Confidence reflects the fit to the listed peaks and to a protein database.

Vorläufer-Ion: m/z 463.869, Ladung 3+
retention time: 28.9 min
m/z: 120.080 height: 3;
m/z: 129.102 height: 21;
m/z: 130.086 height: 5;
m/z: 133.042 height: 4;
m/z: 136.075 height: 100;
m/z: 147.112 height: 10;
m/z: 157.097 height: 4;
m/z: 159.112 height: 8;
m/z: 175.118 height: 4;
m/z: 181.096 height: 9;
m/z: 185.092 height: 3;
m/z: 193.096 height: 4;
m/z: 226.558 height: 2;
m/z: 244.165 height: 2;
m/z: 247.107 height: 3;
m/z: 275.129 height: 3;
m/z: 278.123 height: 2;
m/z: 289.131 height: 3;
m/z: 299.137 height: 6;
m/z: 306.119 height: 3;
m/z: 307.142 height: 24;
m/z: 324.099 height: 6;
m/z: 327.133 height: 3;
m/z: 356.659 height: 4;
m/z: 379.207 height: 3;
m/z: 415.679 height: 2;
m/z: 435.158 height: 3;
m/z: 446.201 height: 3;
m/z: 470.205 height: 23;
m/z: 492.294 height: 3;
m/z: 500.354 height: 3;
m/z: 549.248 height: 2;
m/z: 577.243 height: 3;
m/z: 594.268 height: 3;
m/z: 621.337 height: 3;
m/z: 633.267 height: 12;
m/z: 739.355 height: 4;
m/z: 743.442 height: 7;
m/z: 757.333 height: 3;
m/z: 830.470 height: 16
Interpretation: MKGYNYYYC(cam)K
Certainty: near certain
Other candidates: none in contention
Modifications: carbamidomethylation on C9 | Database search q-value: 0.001 | Protein's organism: Fervidobacterium pennivorans | Measured neutral mass: 1388.585 Da | Order not fixed by the main ion series: M1-N5
Fragment annotation:
- y1-H2O, 129.102
- y1-NH3, 130.086
- immonium C(cam), 133.042
- immonium Y, 136.075
- y1, 147.112
- y2-H2O, 289.131
- int. YY-CO, 299.137
- y2, 307.142
- int. YC(cam), 324.099
- int. YY, 327.133
- y3, 470.205
- b5-NH3, 577.243
- b5, 594.268
- y4, 633.267
- b6, 757.333

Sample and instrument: The sample material stems from Fervidobacterium pennivorans DSM 9078. Sample conditions: strain: DSM 9078; genome: CP003260. Digestion protease: trypsin. The mass spectrometer used for acquisition was Orbitrap Exploris 480.